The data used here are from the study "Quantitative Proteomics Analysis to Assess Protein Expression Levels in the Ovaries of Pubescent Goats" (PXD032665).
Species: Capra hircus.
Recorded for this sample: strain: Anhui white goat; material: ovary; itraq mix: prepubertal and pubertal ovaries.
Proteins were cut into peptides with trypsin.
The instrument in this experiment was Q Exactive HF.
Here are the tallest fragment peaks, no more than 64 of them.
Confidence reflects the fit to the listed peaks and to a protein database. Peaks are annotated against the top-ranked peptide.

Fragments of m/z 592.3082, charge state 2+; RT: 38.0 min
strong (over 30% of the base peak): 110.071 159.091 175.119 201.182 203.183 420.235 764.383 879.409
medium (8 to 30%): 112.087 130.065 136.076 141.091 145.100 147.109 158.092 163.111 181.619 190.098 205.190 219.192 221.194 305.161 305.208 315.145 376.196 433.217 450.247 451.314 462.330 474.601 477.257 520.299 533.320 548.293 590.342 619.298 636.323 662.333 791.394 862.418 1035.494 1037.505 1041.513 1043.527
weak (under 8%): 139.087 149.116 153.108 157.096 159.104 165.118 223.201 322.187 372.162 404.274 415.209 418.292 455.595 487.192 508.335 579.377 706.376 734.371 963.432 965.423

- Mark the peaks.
  175.119: y1 | 322.187: y2 | 450.247: y4 | 636.323: y5 | 764.383: y7 | 420.235: b1 | 477.257: b2 | 548.293: b3 | 734.371: b4 | 791.394: b5 | 158.092: y1-NH3 | 305.161: y2-NH3 | 376.196: y3-NH3 | 433.217: y4-NH3 | 619.298: y5-NH3 | 520.299: a3 | 706.376: a4 | 315.145: internal GAW | 372.162: internal GAWG | 112.087: immonium R-NH3 | 159.091: immonium W

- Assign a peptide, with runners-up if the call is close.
  (itraq8)-DGAWGAFR
Assignment confidence: confident

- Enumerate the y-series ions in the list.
  y1, y2, y4, y5 and y7.

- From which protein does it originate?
  Fatty acid synthase (A0A8C2RSK8), residues 1788 to 1795 (other genes whose proteins hold it: 3).